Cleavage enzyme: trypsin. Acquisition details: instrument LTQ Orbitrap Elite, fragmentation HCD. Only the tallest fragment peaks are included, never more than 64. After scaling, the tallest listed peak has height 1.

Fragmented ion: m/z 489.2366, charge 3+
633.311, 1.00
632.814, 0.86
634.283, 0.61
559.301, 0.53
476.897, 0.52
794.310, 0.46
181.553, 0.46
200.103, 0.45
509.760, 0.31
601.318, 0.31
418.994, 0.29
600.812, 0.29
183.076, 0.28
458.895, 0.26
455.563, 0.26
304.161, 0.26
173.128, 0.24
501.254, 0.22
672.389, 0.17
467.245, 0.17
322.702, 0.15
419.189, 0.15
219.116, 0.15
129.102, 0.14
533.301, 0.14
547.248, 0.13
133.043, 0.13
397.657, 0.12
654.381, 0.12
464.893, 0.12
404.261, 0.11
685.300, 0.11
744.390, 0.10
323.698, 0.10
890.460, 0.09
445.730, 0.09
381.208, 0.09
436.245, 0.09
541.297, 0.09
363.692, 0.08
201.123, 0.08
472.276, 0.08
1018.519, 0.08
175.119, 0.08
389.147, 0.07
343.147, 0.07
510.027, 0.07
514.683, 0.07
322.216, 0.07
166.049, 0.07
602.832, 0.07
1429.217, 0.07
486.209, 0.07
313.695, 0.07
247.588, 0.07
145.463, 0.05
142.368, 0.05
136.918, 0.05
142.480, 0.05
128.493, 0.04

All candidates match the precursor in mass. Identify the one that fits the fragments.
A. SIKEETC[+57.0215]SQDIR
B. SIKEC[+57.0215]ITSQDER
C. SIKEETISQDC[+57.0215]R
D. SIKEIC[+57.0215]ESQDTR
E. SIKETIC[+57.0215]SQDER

E. Number of matched b and y ions: 2 for A, 6 for B, 2 for C, 2 for D and 9 for E.

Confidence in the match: confident, 99%
Peak labels:
imm C(cam): 133.043
a_2: 173.128
y_1: 175.119
b_2: 201.123
y_2: 304.161
y_6-NH3++: 389.147
y_6++: 397.657
y_3: 419.189
IKET internal: 472.276
b_5-H2O: 541.297
y_4: 547.248
y_5: 634.283
b_6-H2O: 654.381
b_6: 672.389
y_6: 794.310